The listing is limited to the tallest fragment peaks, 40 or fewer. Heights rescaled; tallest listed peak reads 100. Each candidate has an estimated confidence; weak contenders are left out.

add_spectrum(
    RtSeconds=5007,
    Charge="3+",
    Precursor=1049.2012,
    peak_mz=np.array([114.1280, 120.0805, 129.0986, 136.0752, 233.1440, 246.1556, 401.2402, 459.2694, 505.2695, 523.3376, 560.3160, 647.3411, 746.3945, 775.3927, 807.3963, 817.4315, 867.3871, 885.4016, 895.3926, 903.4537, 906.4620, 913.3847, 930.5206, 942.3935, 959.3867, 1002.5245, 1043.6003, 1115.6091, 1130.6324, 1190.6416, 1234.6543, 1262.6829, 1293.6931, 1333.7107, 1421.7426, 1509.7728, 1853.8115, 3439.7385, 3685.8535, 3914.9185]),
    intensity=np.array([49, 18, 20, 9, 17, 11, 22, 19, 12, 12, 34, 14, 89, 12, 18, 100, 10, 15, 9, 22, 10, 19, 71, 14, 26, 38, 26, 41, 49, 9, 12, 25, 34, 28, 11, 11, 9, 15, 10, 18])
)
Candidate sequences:
- KFEEIGAQVLFASTDSEYSLLAWTNVAR (99%)
Modifications: none; Theoretical neutral mass: 3144.5768 Da; Explained intensity: 66%; Observed mass: 3144.582 Da; Residues the ladder does not order: K1-I5, G6-A7, S13-D15, S16-E17, N25-V26, A27-R28
Marked peaks: y(7) 817.4315; y(6) 746.3945; y(8) 930.5206; y(10) 1130.6324; b(10) 1115.6091; b(9) 1002.5245; y(5) 560.3160; y(11) 1293.6931; b(12) 1333.7107; y(9) 1043.6003; b(11) 1262.6829; b(8) 903.4537; y(4) 459.2694; imm F 120.0805; b(5) 647.3411; b(7) 775.3927; y(2) 246.1556; y(13) 1509.7728; imm Y 136.0752

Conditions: Proteolysis was carried out with trypsin.